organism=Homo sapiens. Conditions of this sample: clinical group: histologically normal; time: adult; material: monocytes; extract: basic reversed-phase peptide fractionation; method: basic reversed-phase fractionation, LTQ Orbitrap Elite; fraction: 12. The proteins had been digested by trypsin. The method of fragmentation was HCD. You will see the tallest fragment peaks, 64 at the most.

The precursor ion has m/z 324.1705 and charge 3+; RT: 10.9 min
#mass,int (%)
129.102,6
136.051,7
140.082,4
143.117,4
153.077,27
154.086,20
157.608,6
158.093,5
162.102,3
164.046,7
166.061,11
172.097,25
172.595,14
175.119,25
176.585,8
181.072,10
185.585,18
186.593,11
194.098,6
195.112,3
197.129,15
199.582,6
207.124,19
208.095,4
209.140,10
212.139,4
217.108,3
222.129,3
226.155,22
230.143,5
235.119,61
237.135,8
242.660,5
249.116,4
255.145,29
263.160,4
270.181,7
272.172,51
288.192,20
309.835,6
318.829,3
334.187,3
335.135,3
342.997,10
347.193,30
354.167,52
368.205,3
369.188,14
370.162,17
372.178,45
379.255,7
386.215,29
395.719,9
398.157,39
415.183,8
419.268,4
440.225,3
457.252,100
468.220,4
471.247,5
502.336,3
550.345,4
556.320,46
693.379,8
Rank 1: [Carbamyl]-HPHVANPR
Estimated probability: 99%
Modifications: carbamylation on the N-terminus | Formula: C41H63N17O11 | Monoisotopic mass: 969.4893 Da | Precursor mass error: +0.4 ppm | Protein: PCI domain-containing protein 2 (PCID2, Q5JVF3) | Protein positions: 33-40 | Species: Homo sapiens | Measured neutral mass: 969.490 Da
Assigned peaks: 175.119 (y1+); 272.172 (y2+); 386.215 (y3+); 457.252 (y4+); 556.320 (y5+); 693.379 (y6+); 347.193 (y6++); 395.719 (y7++); 181.072 (b1+); 415.183 (b3+); 208.095 (b3++); 158.093 (y1-NH3+); 255.145 (y2-NH3+); 368.205 (y3-H2O+); 369.188 (y3-NH3+); 440.225 (y4-NH3+); 153.077 (a1+); 207.124 (internal PH-CO); 209.140 (internal HV-CO); 235.119 (internal PH); 237.135 (internal HV); 334.187 (internal PHV)